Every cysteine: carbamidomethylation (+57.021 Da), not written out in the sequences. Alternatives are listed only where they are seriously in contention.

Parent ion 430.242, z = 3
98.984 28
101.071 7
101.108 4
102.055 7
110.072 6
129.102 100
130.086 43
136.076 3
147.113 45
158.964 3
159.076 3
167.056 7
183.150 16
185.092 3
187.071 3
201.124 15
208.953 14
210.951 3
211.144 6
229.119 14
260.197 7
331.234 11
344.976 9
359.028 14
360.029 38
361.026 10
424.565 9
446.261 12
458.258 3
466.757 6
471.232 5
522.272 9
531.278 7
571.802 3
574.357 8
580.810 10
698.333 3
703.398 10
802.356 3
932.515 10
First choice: KVETQEKDALK, probability 99%
Mods: none
Molecular formula: C55H97N15O20
Calculated mass: 1287.7034 Da
Backbone bonds with an ion: 10 of 10
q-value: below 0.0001
Species: Dreissena polymorpha
Measured neutral mass: 1287.704 Da
Order not fixed by the main ion series: none
Identified fragments: y(1)+ at 147.113, y(2)+ at 260.197, y(3)+ at 331.234, y(4)+ at 446.261, y(5)+ at 574.357, y(6)+ at 703.398, y(8)+ at 932.515, y(8)++ at 466.757, y(9)++ at 531.278, y(10)++ at 580.810, b(4)+ at 458.258, b(10)++ at 571.802, y(1)-H2O+ at 129.102, y(1)-NH3+ at 130.086, y(9)-H2O++ at 522.272, b(2)-NH3+ at 211.144, b(6)-NH3+ at 698.333, b(8)-NH3++ at 471.232, a(1)+ at 101.108, precursor-NH3+++ at 424.565, DA-CO internal at 159.076, DA internal at 187.071, VE-CO internal at 201.124, VE internal at 229.119, imm(Q) at 101.071, imm(E) at 102.055

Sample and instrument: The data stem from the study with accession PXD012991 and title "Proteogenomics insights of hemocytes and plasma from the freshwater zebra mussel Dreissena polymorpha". The biological source of the sample is Dreissena polymorpha. The protease used was trypsin. Measurements were performed with Q Exactive as the instrument.